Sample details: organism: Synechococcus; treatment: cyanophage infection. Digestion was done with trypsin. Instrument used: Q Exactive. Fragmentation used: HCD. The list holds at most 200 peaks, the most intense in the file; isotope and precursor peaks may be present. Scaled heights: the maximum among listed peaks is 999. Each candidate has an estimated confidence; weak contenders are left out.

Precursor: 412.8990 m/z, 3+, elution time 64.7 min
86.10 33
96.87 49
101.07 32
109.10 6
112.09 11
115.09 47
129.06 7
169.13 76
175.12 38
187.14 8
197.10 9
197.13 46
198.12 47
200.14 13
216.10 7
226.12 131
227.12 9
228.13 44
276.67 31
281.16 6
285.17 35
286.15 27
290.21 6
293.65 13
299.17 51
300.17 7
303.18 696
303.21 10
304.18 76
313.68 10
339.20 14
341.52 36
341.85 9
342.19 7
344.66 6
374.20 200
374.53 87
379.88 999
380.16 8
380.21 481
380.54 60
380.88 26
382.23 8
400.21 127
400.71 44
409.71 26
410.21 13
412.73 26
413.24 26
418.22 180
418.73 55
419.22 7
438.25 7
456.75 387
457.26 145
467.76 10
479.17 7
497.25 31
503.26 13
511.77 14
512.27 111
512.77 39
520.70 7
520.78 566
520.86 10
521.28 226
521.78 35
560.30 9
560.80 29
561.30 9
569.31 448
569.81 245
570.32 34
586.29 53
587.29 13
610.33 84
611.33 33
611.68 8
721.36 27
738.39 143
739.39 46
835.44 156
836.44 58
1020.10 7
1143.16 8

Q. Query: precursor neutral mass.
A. Taking the proton mass 1.00728 off the m/z and then multiplying by 3 gives 1235.675 Da.

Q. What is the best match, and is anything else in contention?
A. VPQLGRPADQR [99%]

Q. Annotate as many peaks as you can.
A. 175.12 y1, 303.18 y2, 586.29 y5, 293.65 y5^2+, 400.21 y7^2+, 456.75 y8^2+, 520.78 y9^2+, 569.31 y10^2+, 379.88 y10^3+, 197.13 b2, 467.76 b9^2+, 285.17 y2-H2O, 286.15 y2-NH3, 511.77 y9-H2O^2+, 512.27 y9-NH3^2+, 560.30 y10-H2O^2+, 560.80 y10-NH3^2+, 169.13 a2, 198.12 internal PQ-CO, 226.12 internal PQ, 299.17 internal QLG, 339.20 internal PQL, 86.10 imm(L/I), 101.07 imm(Q), 112.09 imm(R-NH3), 227.12 internal PQ isotope, 300.17 internal QLG isotope, 304.18 y2 isotope, 380.21 y10^3+ isotope, 380.54 y10^3+ 2nd isotope, 380.88 y10^3+ 3rd isotope, 400.71 y7^2+ isotope, 457.26 y8^2+ isotope, 512.77 y9-NH3^2+ isotope, 521.28 y9^2+ isotope, 521.78 y9^2+ 2nd isotope, 561.30 y10-NH3^2+ isotope, 569.81 y10^2+ isotope, 570.32 y10^2+ 2nd isotope